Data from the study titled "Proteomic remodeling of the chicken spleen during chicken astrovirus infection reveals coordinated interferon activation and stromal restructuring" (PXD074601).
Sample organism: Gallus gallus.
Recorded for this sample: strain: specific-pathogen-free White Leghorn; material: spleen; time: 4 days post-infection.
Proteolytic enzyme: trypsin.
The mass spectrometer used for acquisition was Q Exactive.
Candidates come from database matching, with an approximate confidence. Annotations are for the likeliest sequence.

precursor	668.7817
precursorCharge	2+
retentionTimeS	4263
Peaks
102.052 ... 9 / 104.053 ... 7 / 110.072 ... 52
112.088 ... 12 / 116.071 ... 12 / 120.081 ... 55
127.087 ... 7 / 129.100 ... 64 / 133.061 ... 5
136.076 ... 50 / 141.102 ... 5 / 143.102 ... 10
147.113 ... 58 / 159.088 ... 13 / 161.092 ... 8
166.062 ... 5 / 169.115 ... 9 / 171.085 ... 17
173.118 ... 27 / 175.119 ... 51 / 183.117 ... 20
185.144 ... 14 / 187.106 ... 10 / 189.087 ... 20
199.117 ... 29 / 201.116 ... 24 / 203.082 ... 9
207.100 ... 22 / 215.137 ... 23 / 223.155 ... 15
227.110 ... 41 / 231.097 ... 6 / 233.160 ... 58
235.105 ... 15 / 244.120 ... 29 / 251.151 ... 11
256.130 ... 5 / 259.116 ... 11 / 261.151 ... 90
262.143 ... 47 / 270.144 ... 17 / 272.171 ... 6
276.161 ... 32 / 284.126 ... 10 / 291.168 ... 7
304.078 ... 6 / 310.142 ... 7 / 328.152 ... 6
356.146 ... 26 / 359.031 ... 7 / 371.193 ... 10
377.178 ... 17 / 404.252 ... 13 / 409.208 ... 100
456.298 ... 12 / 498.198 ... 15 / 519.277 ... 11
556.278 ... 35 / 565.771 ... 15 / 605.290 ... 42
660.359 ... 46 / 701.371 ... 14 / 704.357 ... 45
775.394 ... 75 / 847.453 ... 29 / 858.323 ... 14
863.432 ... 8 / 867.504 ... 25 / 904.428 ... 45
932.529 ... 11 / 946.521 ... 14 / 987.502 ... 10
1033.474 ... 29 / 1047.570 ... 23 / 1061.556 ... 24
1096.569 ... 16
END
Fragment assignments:
y1 +R	175.12
y3 +DS	377.18
y5 +LD	605.29
y6 +V	704.36
y7 +A	775.39
y8 +E	904.43
y9 +E	1033.47
y10(2+) +P	565.77
b3 +C(mmts)GP	304.08
imm R-17	112.09
Top hit: C(mmts)GPEEAVLDDSR
Certainty: 0.99
PTMs: methylthio (MMTS) blocking on C1
Formula: C52H85N15O22S2
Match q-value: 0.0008
Species: Gallus gallus
Observed mass: 1335.549 Da
Residues the ladder does not order: C1-G2, L8-D9, D10-S11